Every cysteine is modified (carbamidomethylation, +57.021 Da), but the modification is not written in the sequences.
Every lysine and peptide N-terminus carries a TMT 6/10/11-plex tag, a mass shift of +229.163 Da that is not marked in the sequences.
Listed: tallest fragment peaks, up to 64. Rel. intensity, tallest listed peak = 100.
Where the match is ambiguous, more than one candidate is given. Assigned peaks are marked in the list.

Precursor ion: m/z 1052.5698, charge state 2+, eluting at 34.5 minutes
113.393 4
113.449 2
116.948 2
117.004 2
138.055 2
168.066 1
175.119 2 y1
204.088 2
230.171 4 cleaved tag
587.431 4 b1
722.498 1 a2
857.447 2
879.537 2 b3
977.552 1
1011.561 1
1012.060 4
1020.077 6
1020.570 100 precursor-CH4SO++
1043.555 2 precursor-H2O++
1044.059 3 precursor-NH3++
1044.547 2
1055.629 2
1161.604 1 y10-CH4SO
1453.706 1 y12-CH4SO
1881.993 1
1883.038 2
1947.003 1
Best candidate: KYEM(+15.99)FAQTLQQSR (90%)
Monoisotopic mass: 2103.1189 Da
Precursor mass error: +2.9 ppm
Share of listed intensity explained: 76%
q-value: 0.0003

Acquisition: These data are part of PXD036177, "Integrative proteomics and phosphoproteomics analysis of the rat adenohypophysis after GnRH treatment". The sample comes from Rattus norvegicus. Recorded for this sample: material: adenohypophysis; multiplexed conditions: negative control and GnRH (gonadorelin) treated. The sample was digested using trypsin. The peptide ions were fragmented by HCD; the mass spectrometer was Q Exactive HF.